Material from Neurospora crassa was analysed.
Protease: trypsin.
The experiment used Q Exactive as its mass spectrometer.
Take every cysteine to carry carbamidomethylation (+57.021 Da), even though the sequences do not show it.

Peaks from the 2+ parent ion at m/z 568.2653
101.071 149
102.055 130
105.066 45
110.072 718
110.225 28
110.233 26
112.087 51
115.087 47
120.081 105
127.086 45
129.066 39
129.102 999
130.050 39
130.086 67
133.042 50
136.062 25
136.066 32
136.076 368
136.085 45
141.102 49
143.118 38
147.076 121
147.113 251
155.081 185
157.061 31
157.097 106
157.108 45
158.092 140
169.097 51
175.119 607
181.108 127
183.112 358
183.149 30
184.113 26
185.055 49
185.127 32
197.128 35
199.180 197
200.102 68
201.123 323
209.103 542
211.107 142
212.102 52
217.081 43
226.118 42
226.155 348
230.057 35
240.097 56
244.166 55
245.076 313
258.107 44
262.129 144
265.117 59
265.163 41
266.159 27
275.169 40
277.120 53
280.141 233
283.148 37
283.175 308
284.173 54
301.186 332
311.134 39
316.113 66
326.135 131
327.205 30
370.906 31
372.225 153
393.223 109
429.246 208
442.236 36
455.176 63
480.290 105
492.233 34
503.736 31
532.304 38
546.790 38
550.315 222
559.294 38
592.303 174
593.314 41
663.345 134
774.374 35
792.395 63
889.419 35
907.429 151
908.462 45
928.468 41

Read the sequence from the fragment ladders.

Converting the precursor at m/z 568.2653 (2+) to neutral mass gives 1134.516 Da.

y series (read from the C-terminus; start 19.018, water plus a proton):
y1 147.076: +128.058 = Q
y2 275.169: +128.093 = K
y3 372.225: +97.056 = P
y4 429.246: +57.021 = G
y5 592.303: +163.057 = Y
y6 663.345: +71.042 = A
y7 792.395: +129.050 = E
y8 907.429: +115.034 = D
Last y -> MH+ (whole peptide): 228.09 = a gap, perhaps D + L/I, or E + V, or M + P, or N + N

These steps get as far as [228.09 Da]DEAYGPKQ, leaving the gaps open.

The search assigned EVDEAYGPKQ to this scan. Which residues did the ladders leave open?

The gap of 228.09 is EV, calculated 228.111.
Total: 1134.519 Da calculated, 1134.516 Da from the precursor.

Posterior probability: 0.99
Fragment assignments: 101.071 imm Q | 102.055 a1 | 129.066 y1-18 | 130.050 y1-17 | 136.076 imm Y | 147.076 y1 | 201.123 a2 | 211.107 b2-18 | 275.169 y2 | 283.175 internal-GPK | 316.113 internal-DEA | 326.135 b3-18 | 372.225 y3 | 429.246 y4 | 455.176 b4-18 | 503.736 y9(2+) | 592.303 y5 | 663.345 y6 | 774.374 y7-18 | 792.395 y7 | 889.419 y8-18 | 907.429 y8